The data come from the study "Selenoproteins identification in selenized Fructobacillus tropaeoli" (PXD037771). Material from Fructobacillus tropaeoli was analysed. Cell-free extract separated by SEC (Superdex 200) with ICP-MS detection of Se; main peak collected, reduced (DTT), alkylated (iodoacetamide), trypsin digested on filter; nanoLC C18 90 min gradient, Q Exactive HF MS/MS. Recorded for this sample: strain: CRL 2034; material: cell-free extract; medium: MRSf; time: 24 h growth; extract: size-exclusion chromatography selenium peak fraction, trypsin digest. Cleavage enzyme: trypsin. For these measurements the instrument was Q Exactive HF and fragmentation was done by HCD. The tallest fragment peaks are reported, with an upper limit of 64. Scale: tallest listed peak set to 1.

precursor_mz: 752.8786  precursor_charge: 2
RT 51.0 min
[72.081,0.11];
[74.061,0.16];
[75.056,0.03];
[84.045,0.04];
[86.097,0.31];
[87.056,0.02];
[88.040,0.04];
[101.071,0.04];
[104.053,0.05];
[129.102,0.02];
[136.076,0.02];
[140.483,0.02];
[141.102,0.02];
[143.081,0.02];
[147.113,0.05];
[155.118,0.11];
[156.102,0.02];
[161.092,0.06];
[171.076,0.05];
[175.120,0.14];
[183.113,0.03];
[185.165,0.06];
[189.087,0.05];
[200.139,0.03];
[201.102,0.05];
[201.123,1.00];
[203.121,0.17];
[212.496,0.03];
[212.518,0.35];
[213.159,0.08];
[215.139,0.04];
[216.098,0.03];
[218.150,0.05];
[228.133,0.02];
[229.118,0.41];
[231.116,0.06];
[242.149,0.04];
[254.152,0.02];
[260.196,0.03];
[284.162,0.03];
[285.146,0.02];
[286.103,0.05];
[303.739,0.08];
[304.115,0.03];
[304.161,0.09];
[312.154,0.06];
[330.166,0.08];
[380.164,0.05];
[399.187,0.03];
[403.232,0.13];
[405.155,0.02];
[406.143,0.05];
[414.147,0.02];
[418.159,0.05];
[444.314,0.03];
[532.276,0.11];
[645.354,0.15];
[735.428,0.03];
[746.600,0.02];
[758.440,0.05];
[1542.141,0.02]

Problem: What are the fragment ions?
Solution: 201.123 = a(2), 229.118 = b(2), 86.097 = Imm-L/I, 74.061 = Imm-T, 645.354 = y(5), 175.120 = y(1), 403.232 = y(3), 532.276 = y(4), 72.081 = Imm-V, 304.161 = y(2), 330.166 = b(3), 161.092 = int TS-CO, 312.154 = b(3)-H2O, 286.103 = int TSD-H2O, 189.087 = int TS, 171.076 = int TS-H2O, 758.440 = y(6), 418.159 = int TSDN, 215.139 = int IT, 88.040 = a(1), 84.045 = Imm-E-H2O, 216.098 = int NT, 399.187 = b(4)-H2O, 304.115 = int TSD, 87.056 = Imm-N

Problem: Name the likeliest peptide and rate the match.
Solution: DITSDNTLIEVER, probability 99%

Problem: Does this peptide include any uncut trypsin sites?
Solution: Count: 0.

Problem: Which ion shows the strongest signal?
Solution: At m/z 201.123 the ion is a(2), which denotes the first 2 residues (DI), charge 1+, minus CO.

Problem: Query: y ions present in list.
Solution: y1, y2, y3, y4, y5 and y6.